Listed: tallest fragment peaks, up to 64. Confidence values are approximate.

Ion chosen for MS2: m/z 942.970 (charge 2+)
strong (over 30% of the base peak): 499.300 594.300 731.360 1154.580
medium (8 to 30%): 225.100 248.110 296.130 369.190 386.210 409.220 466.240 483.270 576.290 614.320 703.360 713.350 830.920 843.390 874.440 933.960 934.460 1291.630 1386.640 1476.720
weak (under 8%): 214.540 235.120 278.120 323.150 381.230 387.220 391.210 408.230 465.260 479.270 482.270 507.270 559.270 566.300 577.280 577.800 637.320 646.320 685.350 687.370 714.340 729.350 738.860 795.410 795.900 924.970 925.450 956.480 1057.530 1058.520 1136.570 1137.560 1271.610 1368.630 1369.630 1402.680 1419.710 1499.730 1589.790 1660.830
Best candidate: HSALGQHPTINDDLPNR (0.99)
Modifications: none
Calculated mass: 1883.9238 Da
Explained intensity: 89%
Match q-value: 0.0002
Species: Rattus norvegicus
Precursor neutral mass: 1883.925 Da
Fragment assignments:
225.100	b2
235.120	internal-HP
278.120	b3-H2O
296.130	b3
369.190	y3-NH3
386.210	y3
391.210	b4-H2O
409.220	b4
466.240	b5
482.270	y4-NH3
499.300	y4
576.290	b6-H2O
577.280	b6-NH3
577.800	y10++
594.300	b6
614.320	y5
637.320	y11-H2O++
646.320	y11++
703.360	a7
713.350	b7-H2O
714.340	b7-NH3
729.350	y6
731.360	b7
738.860	y13++
795.410	y14++
830.920	y15++
843.390	y7
874.440	y16++
933.960	parent-H2O++
934.460	parent-NH3++
956.480	y8
1057.530	y9
1136.570	y10-H2O
1137.560	y10-NH3
1154.580	y10
1271.610	b12
1291.630	y11
1368.630	b13-H2O
1369.630	b13-NH3
1386.640	b13
1402.680	y12-NH3
1419.710	y12
1476.720	y13
1499.730	b14
1589.790	y14
1660.830	y15

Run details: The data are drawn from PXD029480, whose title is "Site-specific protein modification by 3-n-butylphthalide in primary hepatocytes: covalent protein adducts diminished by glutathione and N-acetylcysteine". The sample derives from Rattus norvegicus. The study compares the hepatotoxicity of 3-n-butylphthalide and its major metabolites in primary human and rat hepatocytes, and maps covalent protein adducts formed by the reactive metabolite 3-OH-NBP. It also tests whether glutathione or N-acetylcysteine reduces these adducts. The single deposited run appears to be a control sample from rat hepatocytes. The protease used was trypsin. MS/MS acquired on Q Exactive HF-X.